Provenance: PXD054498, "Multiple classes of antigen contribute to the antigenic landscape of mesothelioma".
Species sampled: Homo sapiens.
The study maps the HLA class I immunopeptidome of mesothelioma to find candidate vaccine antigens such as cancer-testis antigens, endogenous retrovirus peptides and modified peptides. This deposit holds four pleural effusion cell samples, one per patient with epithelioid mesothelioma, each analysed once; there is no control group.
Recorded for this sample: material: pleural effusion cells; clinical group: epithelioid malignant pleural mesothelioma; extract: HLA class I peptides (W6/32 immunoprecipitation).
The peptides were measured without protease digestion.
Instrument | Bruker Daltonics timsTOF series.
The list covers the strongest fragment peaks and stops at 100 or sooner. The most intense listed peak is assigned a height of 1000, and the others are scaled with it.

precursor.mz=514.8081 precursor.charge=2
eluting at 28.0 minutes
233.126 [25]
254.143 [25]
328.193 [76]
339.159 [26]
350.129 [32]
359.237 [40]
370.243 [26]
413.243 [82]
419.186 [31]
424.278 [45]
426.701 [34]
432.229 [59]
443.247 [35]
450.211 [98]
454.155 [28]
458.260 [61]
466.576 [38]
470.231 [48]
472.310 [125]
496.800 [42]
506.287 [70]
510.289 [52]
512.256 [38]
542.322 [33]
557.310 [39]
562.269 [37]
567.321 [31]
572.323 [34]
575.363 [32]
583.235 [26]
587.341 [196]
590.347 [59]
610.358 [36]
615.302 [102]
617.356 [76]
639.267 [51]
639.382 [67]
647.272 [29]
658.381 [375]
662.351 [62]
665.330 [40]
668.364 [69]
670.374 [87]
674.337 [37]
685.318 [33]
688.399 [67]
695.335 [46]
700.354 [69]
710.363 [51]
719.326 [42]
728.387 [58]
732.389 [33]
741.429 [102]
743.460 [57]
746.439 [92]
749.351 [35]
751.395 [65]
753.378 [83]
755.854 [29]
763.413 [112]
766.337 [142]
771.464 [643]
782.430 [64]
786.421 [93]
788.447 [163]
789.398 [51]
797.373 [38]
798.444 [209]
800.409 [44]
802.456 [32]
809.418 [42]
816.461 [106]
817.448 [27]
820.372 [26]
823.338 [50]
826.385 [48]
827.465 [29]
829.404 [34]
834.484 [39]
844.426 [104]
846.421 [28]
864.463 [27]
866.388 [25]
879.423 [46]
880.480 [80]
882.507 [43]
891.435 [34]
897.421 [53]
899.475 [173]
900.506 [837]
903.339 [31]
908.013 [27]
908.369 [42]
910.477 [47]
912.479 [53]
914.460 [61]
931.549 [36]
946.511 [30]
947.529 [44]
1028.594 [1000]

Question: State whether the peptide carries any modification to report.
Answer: Nope.

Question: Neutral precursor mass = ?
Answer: 1027.602 Da. Working: subtract the proton mass 1.00728 from the m/z, then multiply by 2.

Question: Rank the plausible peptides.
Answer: KELADLARL 99%

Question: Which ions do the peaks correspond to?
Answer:
y3 359.237
y4 472.310
precursor-NH3++ 506.287
y5 587.341
y6 658.381
b6 670.374
b7 741.429
y7 771.464
b8-NH3 880.480
y8-H2O 882.507
y8 900.506
precursor 1028.594

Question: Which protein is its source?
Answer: Trinucleotide repeat-containing gene 18 protein (TNRC18, O15417), residues 755 to 763.

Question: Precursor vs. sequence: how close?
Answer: With a calculated m/z of 514.8086, the error comes to -0.9 ppm.

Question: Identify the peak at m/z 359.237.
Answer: m/z 359.237 is labelled y3, which refers to the last 3 residues (ARL), charge 1+.